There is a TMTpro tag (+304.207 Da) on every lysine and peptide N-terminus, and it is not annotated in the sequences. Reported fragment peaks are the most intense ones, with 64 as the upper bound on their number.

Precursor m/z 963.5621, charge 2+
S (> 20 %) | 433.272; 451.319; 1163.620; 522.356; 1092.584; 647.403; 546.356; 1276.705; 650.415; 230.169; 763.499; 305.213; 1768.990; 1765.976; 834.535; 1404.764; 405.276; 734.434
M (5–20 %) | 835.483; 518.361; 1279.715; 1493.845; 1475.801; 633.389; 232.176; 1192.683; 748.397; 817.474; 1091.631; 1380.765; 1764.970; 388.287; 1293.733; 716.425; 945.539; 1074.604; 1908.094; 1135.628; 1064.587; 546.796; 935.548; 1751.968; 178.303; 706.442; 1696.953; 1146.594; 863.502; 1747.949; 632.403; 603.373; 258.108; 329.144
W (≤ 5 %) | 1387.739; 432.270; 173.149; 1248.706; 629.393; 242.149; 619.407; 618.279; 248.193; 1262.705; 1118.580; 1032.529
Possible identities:
1. QLTSTQEALQAK, almost certain
PTMs: only the fixed ones | Elemental formula: C71[13C]14H146N18[15N]4O27 | Mass error: +0.9 ppm | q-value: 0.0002 | Protein match: Golgin subfamily A member 3 (Golga3, P55937) | Location: 721-732 | Order taken from the database: Q6-E7
Matched peaks:
* 242.149 = int. LQ
* 258.108 = int. QE
* 305.213 = cleaved tag
* 329.144 = int. QEA
* 405.276 = a1
* 433.272 = b1
* 451.319 = y1
* 518.361 = a2
* 522.356 = y2
* 546.356 = b2
* 619.407 = a3
* 629.393 = b3-H2O
* 632.403 = y3-H2O
* 633.389 = y3-NH3
* 647.403 = b3
* 650.415 = y3
* 706.442 = a4
* 716.425 = b4-H2O
* 734.434 = b4
* 763.499 = y4
* 817.474 = b5-H2O
* 834.535 = y5
* 835.483 = b5
* 945.539 = b6-H2O
* 1064.587 = a7
* 1074.604 = y7-NH3
* 1091.631 = y7
* 1092.584 = b7
* 1135.628 = a8
* 1146.594 = b8-NH3
* 1163.620 = b8
* 1192.683 = y8
* 1248.706 = a9
* 1276.705 = b9
* 1279.715 = y9
* 1380.765 = y10
* 1387.739 = b10-NH3
* 1404.764 = b10
* 1475.801 = b11
* 1493.845 = y11

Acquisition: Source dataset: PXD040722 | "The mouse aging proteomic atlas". The sample originates from Mus musculus. Recorded for this sample: strain: C57BL/6J; genotype: wild type; mixed in run: ages 6, 15, 24 and 30 months. Digestion of the proteins employed trypsin. MS/MS acquired on Orbitrap Fusion Lumos.